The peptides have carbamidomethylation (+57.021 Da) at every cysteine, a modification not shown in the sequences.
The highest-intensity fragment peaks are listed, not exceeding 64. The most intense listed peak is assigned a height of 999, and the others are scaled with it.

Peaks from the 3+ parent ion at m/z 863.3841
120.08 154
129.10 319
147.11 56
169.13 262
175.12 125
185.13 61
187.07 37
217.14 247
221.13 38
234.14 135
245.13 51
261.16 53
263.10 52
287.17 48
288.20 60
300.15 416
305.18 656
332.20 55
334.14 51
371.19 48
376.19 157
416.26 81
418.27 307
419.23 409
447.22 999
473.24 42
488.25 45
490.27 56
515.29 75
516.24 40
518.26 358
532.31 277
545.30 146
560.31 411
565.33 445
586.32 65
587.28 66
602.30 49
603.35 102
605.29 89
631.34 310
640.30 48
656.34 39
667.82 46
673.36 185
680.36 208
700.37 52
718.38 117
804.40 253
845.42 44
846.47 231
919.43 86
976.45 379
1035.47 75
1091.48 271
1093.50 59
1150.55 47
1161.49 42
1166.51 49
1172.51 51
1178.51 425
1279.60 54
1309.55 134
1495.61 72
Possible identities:
- LMKDNKDTFGEMSDGDMQEQLR: 0.99
PTMs: none; Calculated monoisotopic mass: 2587.1353 Da; Precursor error: -1.9 ppm; Matched intensity: 30%; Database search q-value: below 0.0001; Protein's organism: Mus musculus; Neutral mass: 2587.130 Da; Order taken from the database: L1-M2, K3-D4, N5-D7, T8-F9
Peak identities: 120.08 -> imm F | 175.12 -> y1 | 217.14 -> a2 | 245.13 -> b2 | 288.20 -> y2 | 334.14 -> int. FGE | 371.19 -> int. EQL | 416.26 -> y3 | 488.25 -> b4 | 545.30 -> y4 | 640.30 -> b11++ | 656.34 -> y5-NH3 | 673.36 -> y5 | 804.40 -> y6 | 845.42 -> b7 | 919.43 -> y7 | 976.45 -> y8 | 1091.48 -> y9 | 1150.55 -> b10 | 1161.49 -> y10-NH3 | 1172.51 -> y20++ | 1178.51 -> y10 | 1279.60 -> b11 | 1309.55 -> y11 | 1495.61 -> y13

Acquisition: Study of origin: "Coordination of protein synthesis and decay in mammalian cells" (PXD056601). Species sampled: Mus musculus. Peptides were produced with trypsin as the protease. Instrument = Orbitrap Exploris 480; fragmentation = HCD.